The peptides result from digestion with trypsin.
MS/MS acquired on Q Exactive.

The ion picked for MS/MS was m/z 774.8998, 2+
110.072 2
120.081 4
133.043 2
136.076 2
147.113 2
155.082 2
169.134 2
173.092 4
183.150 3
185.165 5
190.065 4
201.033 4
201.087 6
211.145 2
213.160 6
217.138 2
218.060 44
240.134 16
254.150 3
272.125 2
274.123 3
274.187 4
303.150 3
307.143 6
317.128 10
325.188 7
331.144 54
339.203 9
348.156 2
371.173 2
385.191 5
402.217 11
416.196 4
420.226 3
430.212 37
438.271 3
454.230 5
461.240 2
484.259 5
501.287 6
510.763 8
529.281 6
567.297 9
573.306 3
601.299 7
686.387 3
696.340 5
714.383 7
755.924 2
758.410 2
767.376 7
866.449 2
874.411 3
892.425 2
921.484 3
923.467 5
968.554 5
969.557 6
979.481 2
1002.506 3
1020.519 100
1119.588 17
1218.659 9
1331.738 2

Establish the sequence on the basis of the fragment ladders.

Since the precursor at m/z 774.8998 has charge 2+, its neutral mass is 1547.785 Da.

Beginning at water plus a proton (19.018), read the y ions from the C-terminus:
y1 147.113: +128.095 = K
y2 307.143: +160.030 = C(+57.02)
y3 420.226: +113.083 = L/I
y4 567.297: +147.071 = F
y5 696.340: +129.043 = E
y6 767.376: +71.036 = A
y7 866.449: +99.073 = V
y8 923.467: +57.018 = G
y9 1020.519: +97.052 = P
y10 1119.588: +99.069 = V
y11 1218.659: +99.071 = V
y12 1331.738: +113.079 = L/I
The last y ion falls 217.05 short of MH+, which corresponds to possibly C(+57.02) + G (order not shown)

Beginning at a proton (1.007), read the b ions from the N-terminus:
b2 218.060: +217.053 = possibly C(+57.02) + G (order not shown)
b3 331.144: +113.084 = L/I
b4 430.212: +99.068 = V
b5 529.281: +99.069 = V

What the steps support is <217.053>LVVPGVAEFLC(+57.02)K; they leave the rest open. Read L as L or I.

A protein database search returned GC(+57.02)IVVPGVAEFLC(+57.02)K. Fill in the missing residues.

Gap 217.053 -> GC(+57.02) (217.052)
Peptide mass: 1547.784 Da (calculated).

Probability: 99%
Assignments: 120.081 [imm(F)] | 133.043 [imm(C(cam))] | 147.113 [y_1] | 155.082 [int(PG)] | 173.092 [int(AE-CO)] | 185.165 [int(IV-CO)] | 190.065 [a_2] | 201.087 [int(AE)] | 213.160 [int(IV)] | 218.060 [b_2] | 254.150 [int(VPG)] | 274.123 [int(C(+57.02)I)] | 303.150 [a_3] | 307.143 [y_2] | 325.188 [int(PGVA)] | 331.144 [b_3] | 348.156 [int(AEF)] | 402.217 [y_3-H2O] | 420.226 [y_3] | 430.212 [b_4] | 454.230 [int(PGVAE)] | 461.240 [int(AEFL)] | 501.287 [a_5] | 510.763 [y_9 2+] | 529.281 [b_5] | 567.297 [y_4] | 601.299 [int(PGVAEF)] | 696.340 [y_5] | 767.376 [y_6] | 866.449 [y_7] | 923.467 [y_8] | 1002.506 [y_9-H2O] | 1020.519 [y_9] | 1119.588 [y_10] | 1218.659 [y_11] | 1331.738 [y_12]